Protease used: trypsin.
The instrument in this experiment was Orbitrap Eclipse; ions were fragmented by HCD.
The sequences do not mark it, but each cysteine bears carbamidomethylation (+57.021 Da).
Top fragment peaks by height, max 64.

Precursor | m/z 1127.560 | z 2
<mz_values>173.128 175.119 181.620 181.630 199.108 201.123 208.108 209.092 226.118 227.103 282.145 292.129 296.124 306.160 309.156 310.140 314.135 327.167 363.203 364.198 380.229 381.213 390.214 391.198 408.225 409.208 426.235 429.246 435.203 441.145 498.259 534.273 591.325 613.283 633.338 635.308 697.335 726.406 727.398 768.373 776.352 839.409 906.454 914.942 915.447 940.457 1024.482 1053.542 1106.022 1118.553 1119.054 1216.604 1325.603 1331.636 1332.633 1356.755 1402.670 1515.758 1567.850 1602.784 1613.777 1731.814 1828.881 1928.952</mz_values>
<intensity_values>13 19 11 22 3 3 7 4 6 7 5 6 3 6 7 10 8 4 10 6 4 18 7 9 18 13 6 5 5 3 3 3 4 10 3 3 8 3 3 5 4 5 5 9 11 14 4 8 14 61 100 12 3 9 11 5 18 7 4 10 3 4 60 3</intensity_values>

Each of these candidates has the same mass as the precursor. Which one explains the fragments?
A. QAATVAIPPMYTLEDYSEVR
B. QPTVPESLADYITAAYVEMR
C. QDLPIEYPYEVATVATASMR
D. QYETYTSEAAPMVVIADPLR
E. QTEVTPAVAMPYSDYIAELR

Answer B: QPTVPESLADYITAAYVEMR.

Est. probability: 0.99
Annotated peaks: 175.12 is y1; 306.16 is y2; 435.20 is y3; 534.27 is y4; 697.34 is y5; 768.37 is y6; 839.41 is y7; 940.46 is y8; 1053.54 is y9; 1216.60 is y10; 1331.64 is y11; 1402.67 is y12; 1515.76 is y13; 1602.78 is y14; 1731.81 is y15; 1828.88 is y16; 914.94 is y16 2+; 226.12 is b2; 327.17 is b3; 426.24 is b4; 208.11 is b2-H2O; 209.09 is b2-NH3; 309.16 is b3-H2O; 310.14 is b3-NH3; 408.23 is b4-H2O; 409.21 is b4-NH3; 635.31 is b6-NH3; 906.45 is b9-NH3; 1118.55 is prec-H2O 2+; 1119.05 is prec-NH3 2+; 173.13 is int(TV-CO); 199.11 is int(PT); 201.12 is int(TV); 227.10 is int(PE); 296.12 is int(PES-H2O); 314.14 is int(PES); 498.26 is int(PESLA); 613.28 is int(PESLAD); 915.45 is y16 2+ isotope; 1332.63 is y11 isotope